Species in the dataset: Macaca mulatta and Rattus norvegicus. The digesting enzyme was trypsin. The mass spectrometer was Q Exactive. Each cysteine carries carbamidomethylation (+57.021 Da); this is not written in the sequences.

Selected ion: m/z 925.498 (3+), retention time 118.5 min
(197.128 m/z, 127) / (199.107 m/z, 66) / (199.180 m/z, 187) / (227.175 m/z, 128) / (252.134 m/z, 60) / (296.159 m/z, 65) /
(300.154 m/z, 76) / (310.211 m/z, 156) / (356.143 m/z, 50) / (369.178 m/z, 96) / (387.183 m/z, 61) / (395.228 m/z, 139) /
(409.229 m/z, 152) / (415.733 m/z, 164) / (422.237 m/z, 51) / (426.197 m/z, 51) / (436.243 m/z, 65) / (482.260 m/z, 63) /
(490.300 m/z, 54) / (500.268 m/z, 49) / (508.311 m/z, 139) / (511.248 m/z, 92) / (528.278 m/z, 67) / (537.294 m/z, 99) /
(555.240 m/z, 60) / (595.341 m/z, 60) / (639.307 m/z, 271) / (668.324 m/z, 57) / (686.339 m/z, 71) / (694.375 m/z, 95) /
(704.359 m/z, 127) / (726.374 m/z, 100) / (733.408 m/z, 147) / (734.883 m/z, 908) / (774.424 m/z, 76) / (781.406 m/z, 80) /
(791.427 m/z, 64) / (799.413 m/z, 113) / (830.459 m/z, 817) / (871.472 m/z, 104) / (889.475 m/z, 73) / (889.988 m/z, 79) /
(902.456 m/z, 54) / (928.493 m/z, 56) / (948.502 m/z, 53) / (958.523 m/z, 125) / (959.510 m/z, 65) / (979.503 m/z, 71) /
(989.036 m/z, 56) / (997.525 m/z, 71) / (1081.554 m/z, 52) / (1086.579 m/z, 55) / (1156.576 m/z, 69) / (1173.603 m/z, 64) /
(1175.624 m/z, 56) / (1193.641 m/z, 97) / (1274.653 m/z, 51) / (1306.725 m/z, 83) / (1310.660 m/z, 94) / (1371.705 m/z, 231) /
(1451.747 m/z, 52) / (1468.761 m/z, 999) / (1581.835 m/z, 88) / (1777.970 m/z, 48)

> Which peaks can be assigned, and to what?
409.229	y_3
537.294	y_5
733.408	y_7
830.459	y_8
415.733	y_8++
958.523	y_9
1086.579	y_10
1173.603	y_11
1274.653	y_12
1371.705	y_13
1468.761	y_14
734.883	y_14++
1581.835	y_15
791.427	y_15++
1777.970	y_17
889.475	y_17++
1081.554	y_21++
227.175	b_2
500.268	b_5
799.413	b_8
997.525	b_10
1193.641	b_12
1306.725	b_13
1156.576	y_11-NH3
1451.747	y_14-NH3
726.374	y_14-NH3++
395.228	b_4-H2O
482.260	b_5-H2O
595.341	b_6-H2O
781.406	b_8-H2O
979.503	b_10-H2O
1175.624	b_12-H2O
199.180	a_2
197.128	internal PV
199.107	internal PT
296.159	internal PTP
300.154	internal LEG
310.211	internal PVL
387.183	internal LEGS
422.237	internal QPPV
508.311	internal PTPVL
511.248	internal PPTSQ
639.307	internal PPTSQQ

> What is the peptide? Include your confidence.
{"LLEGSLGEPTPVLPPTSQQPPVGAPHR": "99%"}

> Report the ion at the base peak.
The m/z 1468.761 peak is y_14, meaning the last 14 residues (PPTSQQPPVGAPHR), charge 1+.

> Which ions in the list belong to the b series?
b2, b5, b8, b10, b12 and b13.

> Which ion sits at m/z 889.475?
The peak at m/z 889.475 belongs to y_17++, i.e. the last 17 residues (PVLPPTSQQPPVGAPHR), charge 2+.

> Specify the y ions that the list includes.
y3, y5, y7, y8, y9, y10, y11, y12, y13, y14, y15, y17 and y21.